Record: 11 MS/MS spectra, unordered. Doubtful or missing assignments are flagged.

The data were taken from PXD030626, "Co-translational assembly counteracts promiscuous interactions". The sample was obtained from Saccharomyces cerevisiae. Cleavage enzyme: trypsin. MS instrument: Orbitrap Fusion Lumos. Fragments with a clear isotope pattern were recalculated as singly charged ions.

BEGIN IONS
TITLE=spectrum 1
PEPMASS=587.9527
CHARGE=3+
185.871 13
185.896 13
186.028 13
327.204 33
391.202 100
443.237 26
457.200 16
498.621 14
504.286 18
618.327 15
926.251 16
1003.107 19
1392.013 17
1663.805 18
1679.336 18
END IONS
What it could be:
1. KEQLEGSSGNNNIPM(+15.99)K (confidence 60%)
Peak identities: 391.202 -> y3, 504.286 -> y4, 618.327 -> y5, 327.204 -> y3-CH4SO

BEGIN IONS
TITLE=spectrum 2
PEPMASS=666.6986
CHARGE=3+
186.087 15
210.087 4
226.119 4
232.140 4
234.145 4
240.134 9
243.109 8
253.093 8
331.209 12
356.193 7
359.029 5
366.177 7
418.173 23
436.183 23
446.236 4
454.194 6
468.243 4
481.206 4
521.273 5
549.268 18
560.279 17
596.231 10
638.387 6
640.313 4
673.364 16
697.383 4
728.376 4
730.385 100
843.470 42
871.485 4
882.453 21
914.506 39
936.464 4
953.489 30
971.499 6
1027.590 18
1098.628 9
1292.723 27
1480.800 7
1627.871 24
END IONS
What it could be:
1. NAGLMGLAATAIALGINDVGR (confidence 99%)
Molecular formula: C85H148N26O27S
Intensity explained: 63%
Peak identities: 232.140 -> y2, 331.209 -> y3, 446.236 -> y4, 560.279 -> y5, 673.364 -> y6, 730.385 -> y7, 843.470 -> y8, 914.506 -> y9, 1027.590 -> y10, 1098.628 -> y11, 186.087 -> b2, 243.109 -> b3, 356.193 -> b4, 728.376 -> b8, 971.499 -> b11, 640.313 -> b7-NH3, 882.453 -> b10-H2O, 953.489 -> b11-H2O

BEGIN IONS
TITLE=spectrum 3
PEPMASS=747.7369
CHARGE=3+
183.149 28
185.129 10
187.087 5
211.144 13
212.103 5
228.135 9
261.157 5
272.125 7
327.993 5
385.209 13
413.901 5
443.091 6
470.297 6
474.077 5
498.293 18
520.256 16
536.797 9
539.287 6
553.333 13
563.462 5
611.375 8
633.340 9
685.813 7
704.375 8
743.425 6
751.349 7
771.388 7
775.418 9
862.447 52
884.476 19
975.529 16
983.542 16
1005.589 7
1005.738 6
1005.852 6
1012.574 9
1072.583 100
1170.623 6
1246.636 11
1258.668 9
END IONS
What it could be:
1. IAAEILSADVWPISAAIMQNK (confidence 99%)
Molecular formula: C101H165N25O30S
Intensity explained: 75%
Peak identities: 261.157 -> y2, 520.256 -> y4, 633.340 -> y5, 704.375 -> y6, 775.418 -> y7, 862.447 -> y8, 975.529 -> y9, 1072.583 -> y10, 536.797 -> y10(2+), 1258.668 -> y11, 185.129 -> b2, 385.209 -> b4, 498.293 -> b5, 611.375 -> b6, 884.476 -> b9, 983.542 -> b10, 470.297 -> a5, 183.149 -> int. PI-CO, 211.144 -> int. PI, 272.125 -> int. AAE, 553.333 -> int. PISAAI

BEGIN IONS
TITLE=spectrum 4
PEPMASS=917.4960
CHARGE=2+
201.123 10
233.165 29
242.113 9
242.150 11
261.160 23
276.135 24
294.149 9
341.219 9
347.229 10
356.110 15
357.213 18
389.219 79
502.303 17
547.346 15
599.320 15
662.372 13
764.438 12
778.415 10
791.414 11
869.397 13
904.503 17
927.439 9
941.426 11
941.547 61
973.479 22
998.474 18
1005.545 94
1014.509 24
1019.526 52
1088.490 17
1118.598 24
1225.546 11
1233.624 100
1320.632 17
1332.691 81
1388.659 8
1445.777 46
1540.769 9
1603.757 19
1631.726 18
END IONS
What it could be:
1. IFQLVDVDLEDSLVTK (confidence 99%)
Molecular formula: C83H136N18O28
Intensity explained: 58%
Peak identities: 347.229 -> y3, 547.346 -> y5, 662.372 -> y6, 791.414 -> y7, 904.503 -> y8, 1019.526 -> y9, 1118.598 -> y10, 1233.624 -> y11, 1332.691 -> y12, 1445.777 -> y13, 261.160 -> b2, 389.219 -> b3, 502.303 -> b4, 778.415 -> y14-H2O(2+), 233.165 -> a2, 201.123 -> int. SL, 242.150 -> int. QL, 276.135 -> int. FQ, 341.219 -> int. QLV

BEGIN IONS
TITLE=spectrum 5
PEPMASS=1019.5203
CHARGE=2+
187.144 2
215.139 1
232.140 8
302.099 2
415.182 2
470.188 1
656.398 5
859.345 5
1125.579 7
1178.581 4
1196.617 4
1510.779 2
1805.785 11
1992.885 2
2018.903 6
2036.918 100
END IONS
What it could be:
1. ADDLINSLAPEQDPIADLK (confidence 90%)
Molecular formula: C88H144N22O33
Intensity explained: 13%
Peak identities: 656.398 -> y6, 1125.579 -> y10, 1196.617 -> y11, 1510.779 -> y14, 302.099 -> b3, 415.182 -> b4

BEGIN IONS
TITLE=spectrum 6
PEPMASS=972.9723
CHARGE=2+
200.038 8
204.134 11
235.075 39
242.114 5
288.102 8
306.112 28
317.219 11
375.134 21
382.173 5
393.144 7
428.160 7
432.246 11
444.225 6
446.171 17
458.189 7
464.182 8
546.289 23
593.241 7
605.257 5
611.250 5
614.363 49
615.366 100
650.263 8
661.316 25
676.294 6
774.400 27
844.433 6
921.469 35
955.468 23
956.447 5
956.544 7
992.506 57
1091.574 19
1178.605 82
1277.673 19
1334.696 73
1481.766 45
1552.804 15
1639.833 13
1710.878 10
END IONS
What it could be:
1. SM(+15.99)ASAFGVSVAFLDNDLGK (confidence 99%)
Molecular formula: C85H133N21O29S
Intensity explained: 74%
Peak identities: 204.134 -> y2, 317.219 -> y3, 432.246 -> y4, 546.289 -> y5, 661.316 -> y6, 774.400 -> y7, 921.469 -> y8, 992.506 -> y9, 1091.574 -> y10, 1178.605 -> y11, 1277.673 -> y12, 1334.696 -> y13, 1481.766 -> y14, 1552.804 -> y15, 1639.833 -> y16, 1710.878 -> y17, 235.075 -> b2, 306.112 -> b3, 393.144 -> b4, 464.182 -> b5, 611.250 -> b6, 242.114 -> b3-CH4SO, 288.102 -> b3-H2O, 375.134 -> b4-H2O, 446.171 -> b5-H2O, 593.241 -> b6-H2O, 650.263 -> b7-H2O, 458.189 -> int. LDND

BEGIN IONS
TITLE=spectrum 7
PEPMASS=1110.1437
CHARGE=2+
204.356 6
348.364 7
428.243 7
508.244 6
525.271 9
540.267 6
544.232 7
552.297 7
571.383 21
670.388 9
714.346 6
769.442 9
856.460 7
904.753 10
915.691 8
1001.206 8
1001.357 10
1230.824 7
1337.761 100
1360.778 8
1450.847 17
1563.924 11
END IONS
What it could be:
1. LSLNEVLLPQLNWQPTLLK (confidence 90%)
Molecular formula: C104H171N25O28
Intensity explained: 58%
Peak identities: 571.383 -> y5, 1337.761 -> y11, 1450.847 -> y12, 1563.924 -> y13, 769.442 -> b7, 540.267 -> b5-NH3

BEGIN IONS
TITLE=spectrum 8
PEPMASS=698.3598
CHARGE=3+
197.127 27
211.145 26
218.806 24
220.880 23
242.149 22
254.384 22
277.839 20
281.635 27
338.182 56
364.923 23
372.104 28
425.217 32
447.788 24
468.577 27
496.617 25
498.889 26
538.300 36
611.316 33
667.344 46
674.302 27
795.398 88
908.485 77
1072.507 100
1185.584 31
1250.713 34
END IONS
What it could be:
1. SHLLANFSSDLLQELSYR (confidence 90%)
Molecular formula: C93H145N25O30
Intensity explained: 54%
Peak identities: 425.217 -> y3, 538.300 -> y4, 667.344 -> y5, 795.398 -> y6, 908.485 -> y7, 338.182 -> b3, 1072.507 -> b10, 1185.584 -> b11, 242.149 -> int. LQ

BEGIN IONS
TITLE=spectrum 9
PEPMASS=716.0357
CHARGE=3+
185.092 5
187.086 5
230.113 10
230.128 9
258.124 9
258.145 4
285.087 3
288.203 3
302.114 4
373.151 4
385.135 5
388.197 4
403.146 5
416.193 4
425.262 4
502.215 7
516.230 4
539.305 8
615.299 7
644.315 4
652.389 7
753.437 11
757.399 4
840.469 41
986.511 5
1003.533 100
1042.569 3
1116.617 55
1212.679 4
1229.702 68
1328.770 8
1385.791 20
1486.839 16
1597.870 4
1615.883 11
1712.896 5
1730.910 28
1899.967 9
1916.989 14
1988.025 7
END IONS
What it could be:
1. SAAWDETGVLIYSTLNHIR (confidence 99%)
Molecular formula: C96H148N26O30
Intensity explained: 90%
Peak identities: 288.203 -> y2, 425.262 -> y3, 539.305 -> y4, 652.389 -> y5, 753.437 -> y6, 840.469 -> y7, 1003.533 -> y8, 1116.617 -> y9, 1229.702 -> y10, 1328.770 -> y11, 1385.791 -> y12, 1486.839 -> y13, 1615.883 -> y14, 1730.910 -> y15, 1916.989 -> y16, 1988.025 -> y17, 230.113 -> b3, 416.193 -> b4, 1212.679 -> y10-NH3, 1597.870 -> y14-H2O, 1712.896 -> y15-H2O, 1899.967 -> y16-NH3, 388.197 -> a4, 230.128 -> int. AW-CO, 258.124 -> int. AW, 258.145 -> int. TGV, 302.114 -> int. WD, 373.151 -> int. AWD, 403.146 -> int. DETG

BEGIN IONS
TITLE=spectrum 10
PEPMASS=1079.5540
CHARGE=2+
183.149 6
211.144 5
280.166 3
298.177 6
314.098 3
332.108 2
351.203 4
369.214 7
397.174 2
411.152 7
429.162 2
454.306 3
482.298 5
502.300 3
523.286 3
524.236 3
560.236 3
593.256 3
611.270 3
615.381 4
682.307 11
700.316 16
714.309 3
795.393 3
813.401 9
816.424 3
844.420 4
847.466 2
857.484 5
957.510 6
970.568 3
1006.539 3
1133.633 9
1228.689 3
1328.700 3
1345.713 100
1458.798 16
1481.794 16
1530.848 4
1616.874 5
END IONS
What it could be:
1. ESDPLSAIPDYLNQLLQNK (confidence 99%)
Molecular formula: C95H152N24O33
Intensity explained: 78%
Peak identities: 502.300 -> y4, 615.381 -> y5, 857.484 -> y7, 970.568 -> y8, 1133.633 -> y9, 1345.713 -> y11, 1458.798 -> y12, 1616.874 -> y14, 332.108 -> b3, 429.162 -> b4, 700.316 -> b7, 813.401 -> b8, 314.098 -> b3-H2O, 411.152 -> b4-H2O, 524.236 -> b5-H2O, 611.270 -> b6-H2O, 682.307 -> b7-H2O, 795.393 -> b8-H2O, 183.149 -> int. PL-CO, 211.144 -> int. PL, 280.166 -> int. PLS-H2O, 298.177 -> int. PLS, 369.214 -> int. PLSA, 482.298 -> int. PLSAI

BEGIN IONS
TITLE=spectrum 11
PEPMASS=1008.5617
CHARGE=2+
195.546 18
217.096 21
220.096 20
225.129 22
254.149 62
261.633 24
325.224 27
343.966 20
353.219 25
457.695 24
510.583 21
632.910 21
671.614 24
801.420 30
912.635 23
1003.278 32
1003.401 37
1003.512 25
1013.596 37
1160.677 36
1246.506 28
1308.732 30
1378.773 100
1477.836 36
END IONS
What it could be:
1. GDIPGVVAFFGGLVAQEVLK (confidence 60%)
Peak identities: 1013.596 -> y10, 1160.677 -> y11, 1378.773 -> y13, 1477.836 -> y14, 1003.512 -> b10, 254.149 -> int. PGV, 353.219 -> int. PGVV